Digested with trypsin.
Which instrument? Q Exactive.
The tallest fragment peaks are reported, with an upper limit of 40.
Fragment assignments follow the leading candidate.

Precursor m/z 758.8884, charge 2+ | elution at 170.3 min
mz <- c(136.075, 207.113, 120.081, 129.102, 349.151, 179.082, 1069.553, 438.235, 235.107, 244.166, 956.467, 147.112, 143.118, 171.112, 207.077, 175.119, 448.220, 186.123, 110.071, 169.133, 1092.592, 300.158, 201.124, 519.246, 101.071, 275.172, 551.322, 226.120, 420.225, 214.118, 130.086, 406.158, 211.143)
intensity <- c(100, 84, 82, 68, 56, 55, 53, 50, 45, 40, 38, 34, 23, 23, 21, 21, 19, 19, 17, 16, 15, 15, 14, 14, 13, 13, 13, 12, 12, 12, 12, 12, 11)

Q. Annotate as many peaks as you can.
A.
m/z 147.112: y1
m/z 275.172: y2
m/z 438.235: y3
m/z 551.322: y4
m/z 956.467: y7
m/z 1069.553: y8
m/z 235.107: b2
m/z 349.151: b3
m/z 448.220: b4
m/z 129.102: y1-H2O
m/z 130.086: y1-NH3
m/z 420.225: y3-H2O
m/z 207.113: a2
m/z 186.123: int NV-CO
m/z 214.118: int NV
m/z 406.158: int FEE
m/z 519.246: int LFEE
m/z 101.071: immonium Q
m/z 120.081: immonium F
m/z 136.075: immonium Y

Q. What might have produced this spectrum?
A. SFNVLFEEIYQK
Match confidence: very high, 99%

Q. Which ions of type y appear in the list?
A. y1, y2, y3, y4, y7 and y8.